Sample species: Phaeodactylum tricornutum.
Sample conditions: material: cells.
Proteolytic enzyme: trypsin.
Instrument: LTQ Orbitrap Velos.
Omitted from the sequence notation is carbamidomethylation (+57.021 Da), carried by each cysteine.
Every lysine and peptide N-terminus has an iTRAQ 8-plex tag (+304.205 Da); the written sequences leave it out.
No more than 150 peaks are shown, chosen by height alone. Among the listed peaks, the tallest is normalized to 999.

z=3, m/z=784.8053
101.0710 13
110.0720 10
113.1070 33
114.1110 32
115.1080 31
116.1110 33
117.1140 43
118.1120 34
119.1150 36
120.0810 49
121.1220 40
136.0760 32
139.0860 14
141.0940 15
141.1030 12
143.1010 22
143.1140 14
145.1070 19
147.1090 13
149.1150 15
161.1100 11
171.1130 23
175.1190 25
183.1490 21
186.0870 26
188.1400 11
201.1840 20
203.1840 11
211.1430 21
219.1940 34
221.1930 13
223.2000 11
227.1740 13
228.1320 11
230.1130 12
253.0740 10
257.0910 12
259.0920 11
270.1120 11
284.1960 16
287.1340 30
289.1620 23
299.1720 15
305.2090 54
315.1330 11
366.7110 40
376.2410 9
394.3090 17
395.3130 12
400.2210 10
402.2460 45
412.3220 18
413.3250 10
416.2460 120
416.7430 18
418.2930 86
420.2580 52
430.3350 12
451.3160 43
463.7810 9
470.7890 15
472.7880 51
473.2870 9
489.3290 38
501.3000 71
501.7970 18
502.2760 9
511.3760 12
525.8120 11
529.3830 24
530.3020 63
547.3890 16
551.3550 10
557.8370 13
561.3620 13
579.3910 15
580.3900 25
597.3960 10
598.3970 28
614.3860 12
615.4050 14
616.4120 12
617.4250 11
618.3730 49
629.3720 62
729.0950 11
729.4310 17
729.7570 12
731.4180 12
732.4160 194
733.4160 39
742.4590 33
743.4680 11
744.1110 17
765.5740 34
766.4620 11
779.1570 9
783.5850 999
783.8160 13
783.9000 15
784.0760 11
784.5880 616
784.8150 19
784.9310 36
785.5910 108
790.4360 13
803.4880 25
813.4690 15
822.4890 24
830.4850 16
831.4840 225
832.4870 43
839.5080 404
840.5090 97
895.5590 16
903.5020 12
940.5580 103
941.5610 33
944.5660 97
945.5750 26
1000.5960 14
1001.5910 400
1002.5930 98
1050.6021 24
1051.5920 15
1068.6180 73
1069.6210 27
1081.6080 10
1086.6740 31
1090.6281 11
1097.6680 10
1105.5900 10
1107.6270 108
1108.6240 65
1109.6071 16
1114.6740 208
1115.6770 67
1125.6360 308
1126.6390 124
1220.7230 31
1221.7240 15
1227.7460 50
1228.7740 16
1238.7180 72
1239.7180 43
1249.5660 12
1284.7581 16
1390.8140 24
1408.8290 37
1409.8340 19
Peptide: IAENVLGLIGQTPLVQLNR
Certainty: 0.99
Mods: only the fixed ones
Elemental formula: C98[13C]7H182N29[15N]O30
Precursor mass error: +4.1 ppm
Taxon: Phaeodactylum tricornutum
Measured neutral mass: 2351.394 Da
Order not fixed by the main ion series: none
Fragment matches: 175.12 y1, 289.16 y2, 402.25 y3, 530.30 y4, 629.37 y5, 742.46 y6, 839.51 y7, 420.26 y7++, 940.56 y8, 470.79 y8++, 1068.62 y9, 1125.64 y10, 1238.72 y11, 1408.83 y13, 418.29 b1, 489.33 b2, 618.37 b3, 732.42 b4, 831.48 b5, 944.57 b6, 1001.59 b7, 1114.67 b8, 1227.75 b9, 822.49 y7-NH3, 1050.60 y9-H2O, 1051.59 y9-NH3, 525.81 y9-H2O++, 1107.63 y10-H2O, 1220.72 y11-H2O, 1390.81 y13-H2O, 813.47 b5-H2O, 803.49 a5, 1086.67 a8, 171.11 internal LG, 183.15 internal PL-CO, 186.09 internal GQ, 211.14 internal PL, 227.17 internal LI, 228.13 internal VQ, 230.11 internal QT, 284.20 internal LGL, 287.13 internal GQT, 299.17 internal IGQ, 400.22 internal IGQT, 551.36 internal PLVQL, 101.07 Imm-Q, 113.11 reporter, 114.11 reporter, 115.11 reporter, 116.11 reporter, 117.11 reporter, 118.11 reporter, 119.12 reporter, 121.12 reporter, 733.42 b4 iso1, 743.47 y6 iso1, 832.49 b5 iso1, 840.51 y7 iso1, 941.56 y8 iso1, 945.58 b6 iso1, 1002.59 b7 iso1, 1069.62 y9 iso1, 1108.62 y10-H2O iso1, 1115.68 b8 iso1, 1126.64 y10 iso1, 1221.72 y11-H2O iso1, 1239.72 y11 iso1, 1409.83 y13 iso1